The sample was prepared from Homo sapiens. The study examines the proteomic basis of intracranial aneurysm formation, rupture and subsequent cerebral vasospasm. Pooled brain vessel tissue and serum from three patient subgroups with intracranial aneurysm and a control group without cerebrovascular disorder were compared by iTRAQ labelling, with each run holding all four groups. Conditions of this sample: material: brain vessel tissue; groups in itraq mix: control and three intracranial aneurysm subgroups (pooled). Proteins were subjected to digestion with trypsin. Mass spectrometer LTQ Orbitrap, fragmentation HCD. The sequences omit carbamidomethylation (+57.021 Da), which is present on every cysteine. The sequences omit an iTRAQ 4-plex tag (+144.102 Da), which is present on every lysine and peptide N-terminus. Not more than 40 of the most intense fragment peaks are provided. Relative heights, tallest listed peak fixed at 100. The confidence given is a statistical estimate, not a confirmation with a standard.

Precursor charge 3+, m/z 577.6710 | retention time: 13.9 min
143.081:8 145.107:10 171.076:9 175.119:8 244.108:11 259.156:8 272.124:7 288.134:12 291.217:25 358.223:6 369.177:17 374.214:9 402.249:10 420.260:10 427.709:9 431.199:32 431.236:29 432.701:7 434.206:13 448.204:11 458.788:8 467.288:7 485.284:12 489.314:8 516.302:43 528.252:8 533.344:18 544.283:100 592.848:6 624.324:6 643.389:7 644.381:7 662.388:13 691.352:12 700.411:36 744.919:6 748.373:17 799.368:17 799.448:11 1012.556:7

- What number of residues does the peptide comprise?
  Residues: 13.

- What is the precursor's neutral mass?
  From (m/z − 1.00728) × 3 we get 1729.991 Da.

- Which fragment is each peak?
  m/z 145.107: whole tag
m/z 291.217: y1
m/z 458.788: b6^2+
m/z 485.284: PKN(deam) internal
m/z 489.314: y3
m/z 516.302: b7^2+
m/z 592.848: y9^2+
m/z 643.389: y5
m/z 700.411: y6

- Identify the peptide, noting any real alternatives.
  VTTTPKN(deam)GPGPTK (confident, 99%)

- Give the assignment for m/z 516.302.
  Assignment for m/z 516.302: b7^2+, i.e. the first 7 residues (VTTTPKN), charge 2+.